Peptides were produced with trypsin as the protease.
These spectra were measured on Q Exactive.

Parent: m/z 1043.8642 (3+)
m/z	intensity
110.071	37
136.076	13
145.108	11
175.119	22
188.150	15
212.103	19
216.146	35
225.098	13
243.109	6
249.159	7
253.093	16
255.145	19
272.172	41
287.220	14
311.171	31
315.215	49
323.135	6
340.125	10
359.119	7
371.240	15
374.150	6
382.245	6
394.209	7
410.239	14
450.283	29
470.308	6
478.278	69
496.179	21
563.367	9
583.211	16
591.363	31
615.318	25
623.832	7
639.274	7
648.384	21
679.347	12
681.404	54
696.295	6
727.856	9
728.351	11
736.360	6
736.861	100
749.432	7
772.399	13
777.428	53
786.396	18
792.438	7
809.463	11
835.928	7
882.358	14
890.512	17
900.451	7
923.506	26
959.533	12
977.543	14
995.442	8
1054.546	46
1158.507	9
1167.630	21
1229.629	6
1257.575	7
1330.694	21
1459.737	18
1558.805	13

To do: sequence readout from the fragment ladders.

The precursor ion at m/z 1043.8642 carries charge 3+, so its neutral mass is 3128.571 Da.

y ladder, starting at 19.018 for water plus a proton, read from the C-terminus:
y1 175.119: +156.101 = R
y2 272.172: +97.053 = P
y3 371.240: +99.068 = V
y4 470.308: +99.068 = V
y6 681.404: +211.096 = a gap that could be N + P
y7 809.463: +128.059 = Q
y8 923.506: +114.043 = N
y9 1054.546: +131.040 = M
y10 1167.630: +113.084 = L/I
y11 1330.694: +163.064 = Y
y12 1459.737: +129.043 = E
y13 1558.805: +99.068 = V
Remaining mass between the last y ion and MH+: 1570.77 = a stretch of undetermined residues

Reading from the N-terminal end, the b series starts at a proton (1.007):
b1 216.146: +215.139 = A with the terminal +144.10
b2 315.215: +99.069 = V
b3 478.278: +163.063 = Y
b4 591.363: +113.085 = L/I
b5 648.384: +57.021 = G
b6 777.428: +129.044 = E
b7 890.512: +113.084 = L/I
b8 977.543: +87.031 = S
b10 1229.629: +252.086 = a gap that could be D + H

Between the cleavages of b 1229.629 and y 1558.805, by the precursor mass: 342.15 = a stretch of undetermined residues

From these steps alone: [+144.1021]-AVYLGELS[252.086 Da][342.15 Da]VEYLMNQ[211.096 Da]VVPR. L = Leu or Ile.

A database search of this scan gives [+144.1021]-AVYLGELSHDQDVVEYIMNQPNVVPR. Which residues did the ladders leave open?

Gap 252.086 -> HD (252.086)
Gap 342.15 -> QDV (342.154)
Gap 211.096 -> PN (211.096)
Calculated mass 3128.572 Da; observed 3128.571 Da.

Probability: 99%
Marked peaks:
- imm. H, 110.07
- imm. Y, 136.08
- tag ion, 145.11
- y1, 175.12
- a1, 188.15
- internal PN, 212.10
- b1, 216.15
- internal SH, 225.10
- internal NQ, 243.11
- internal HD, 253.09
- y2-NH3, 255.15
- y2, 272.17
- a2, 287.22
- internal PNV, 311.17
- b2, 315.22
- internal SHD, 340.13
- internal DQD, 359.12
- y3, 371.24
- internal MNQ, 374.15
- internal PNVV, 410.24
- a3, 450.28
- y4, 470.31
- b3, 478.28
- internal HDQD, 496.18
- a4, 563.37
- b4, 591.36
- b10^2, 615.32
- b5, 648.38
- b11^2, 679.35
- y6, 681.40
- b12-H2O^2, 727.86
- b12-NH3^2, 728.35
- b12^2, 736.86
- a6, 749.43
- b6, 777.43
- b13^2, 786.40
- y7-NH3, 792.44
- y7, 809.46
- b14^2, 835.93
- b7, 890.51
- b15^2, 900.45
- y8, 923.51
- b8-H2O, 959.53
- b8, 977.54
- y9, 1054.55
- y10, 1167.63
- b10, 1229.63
- y11, 1330.69
- y12, 1459.74
- y13, 1558.81